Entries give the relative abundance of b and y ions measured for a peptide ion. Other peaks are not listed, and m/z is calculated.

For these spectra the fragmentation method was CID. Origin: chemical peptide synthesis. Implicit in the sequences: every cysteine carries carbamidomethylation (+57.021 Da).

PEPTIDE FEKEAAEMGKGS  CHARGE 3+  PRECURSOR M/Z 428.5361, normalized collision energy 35
163.071/5 [y2]
203.110/2 [b3(2+)]
240.118/19 [y5(2+)]
277.118/29 [b2]
291.166/3 [y3]
303.150/9 [b5(2+)]
304.639/7 [y6(2+)]
338.669/53 [b6(2+)]
340.158/8 [y7(2+)]
348.188/97 [y4]
375.676/6 [y8(2+)]
403.190/60 [b7(2+)]
405.213/3 [b3]
468.710/22 [b8(2+)]
479.228/100 [y5]
497.221/1 [b9(2+)]
504.245/71 [y10(2+)]
534.256/6 [b4]
561.268/5 [b10(2+)]
568.766/34 [y11(2+)]
589.779/23 [b11(2+)]
605.293/17 [b5]
608.271/41 [y6]
676.330/33 [b6]
679.308/3 [y7]
805.373/26 [b7]

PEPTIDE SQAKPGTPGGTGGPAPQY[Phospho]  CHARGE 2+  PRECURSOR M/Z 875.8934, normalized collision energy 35
287.135/8 [b3]
415.230/7 [b4]
487.159/81 [y3]
548.773/3 [b13(2+)]
569.304/1 [b6]
632.818/1 [b15(2+)]
655.249/10 [y5]
670.352/28 [b7]
681.344/2 [b16(2+)]
712.270/8 [y6]
732.830/12 [y15(2+)]
745.373/18 [b17(2+)]
767.405/2 [b8]
768.348/7 [y16(2+)]
769.292/10 [y7]
824.426/3 [b9]
832.377/6 [y17(2+)]
927.361/3 [y9]
982.495/6 [b11]
984.382/3 [y10]
1039.517/8 [b12]
1081.435/48 [y11]
1096.538/9 [b13]
1182.483/2 [y12]
1193.591/2 [b14]
1239.504/3 [y13]
1264.628/100 [b15]
1336.557/70 [y14]
1361.681/2 [b16]
1464.652/1 [y15]
1535.689/1 [y16]

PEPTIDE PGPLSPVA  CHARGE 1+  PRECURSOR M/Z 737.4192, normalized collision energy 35
252.134/7 [b3]
286.176/9 [y3]
365.218/20 [b4]
373.208/11 [y4]
452.250/100 [b5]
549.303/9 [b6]
583.345/41 [y6]
640.366/9 [y7]
648.372/61 [b7]